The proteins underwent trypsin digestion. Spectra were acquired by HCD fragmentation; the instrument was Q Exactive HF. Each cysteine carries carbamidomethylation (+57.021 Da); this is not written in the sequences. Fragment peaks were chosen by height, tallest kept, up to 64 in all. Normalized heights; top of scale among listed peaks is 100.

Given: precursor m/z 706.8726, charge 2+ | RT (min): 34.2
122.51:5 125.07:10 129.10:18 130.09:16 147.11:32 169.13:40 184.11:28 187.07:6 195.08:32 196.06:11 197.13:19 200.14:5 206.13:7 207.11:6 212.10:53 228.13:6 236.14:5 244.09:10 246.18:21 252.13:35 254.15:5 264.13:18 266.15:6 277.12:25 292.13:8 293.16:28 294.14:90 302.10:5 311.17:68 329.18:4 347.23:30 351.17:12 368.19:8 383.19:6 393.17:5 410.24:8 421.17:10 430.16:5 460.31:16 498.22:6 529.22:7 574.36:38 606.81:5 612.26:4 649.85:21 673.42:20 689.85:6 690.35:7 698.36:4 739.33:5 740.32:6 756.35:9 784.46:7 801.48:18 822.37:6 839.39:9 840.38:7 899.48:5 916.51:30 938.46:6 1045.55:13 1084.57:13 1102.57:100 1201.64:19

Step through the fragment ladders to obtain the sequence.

The precursor has m/z 706.8726 and charge 2+, which gives a neutral mass of 1411.731 Da.

The y ladder begins at 19.018 (water plus a proton) and is read from the C-terminus:
y1 147.11: +128.09 = K
y2 246.18: +99.07 = V
y3 347.23: +101.05 = T
y4 460.31: +113.08 = L/I
y5 574.36: +114.05 = N
y6 673.42: +99.06 = V
y7 801.48: +128.06 = Q
y8 916.51: +115.03 = D
y9 1045.55: +129.04 = E
y10 1102.57: +57.02 = G
y11 1201.64: +99.07 = V
MH+ minus the last y ion: 211.10 = a gap, perhaps N + P

b ions, from the N-terminus, starting at a proton (1.007):
b2 212.10: +211.09 = a gap, perhaps N + P
b3 311.17: +99.07 = V
b4 368.19: +57.02 = G
b6 612.26: +244.07 = a gap, perhaps D + E, or M(+15.99) + P
b7 740.32: +128.06 = Q
b8 839.39: +99.07 = V

Combined: [211.09]VGEDQVNLTVK. These steps give only the mass of each gap. Any L could be I.

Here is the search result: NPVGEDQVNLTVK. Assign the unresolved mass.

Gap 211.09 -> NP (211.096)
The whole peptide comes to 1411.731 Da, against 1411.731 measured.

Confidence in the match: 99%
Peaks accounted for:
129.10	y1-H2O
130.09	y1-NH3
147.11	y1
169.13	int PV-CO
184.11	a2
187.07	int GE
195.08	b2-NH3
197.13	int PV
200.14	int QV-CO
212.10	b2
228.13	int QV
244.09	int DQ
246.18	y2
254.15	int PVG
293.16	b3-H2O
294.14	b3-NH3
302.10	int GED
311.17	b3
329.18	int NLT
347.23	y3
351.17	b4-NH3
368.19	b4
383.19	int PVGE
430.16	int GEDQ
460.31	y4
498.22	int PVGED
574.36	y5
612.26	b6
649.85	y12²⁺
673.42	y6
698.36	prec-NH3²⁺
740.32	b7
784.46	y7-NH3
801.48	y7
822.37	b8-NH3
839.39	b8
899.48	y8-NH3
916.51	y8
1045.55	y9
1084.57	y10-H2O
1102.57	y10
1201.64	y11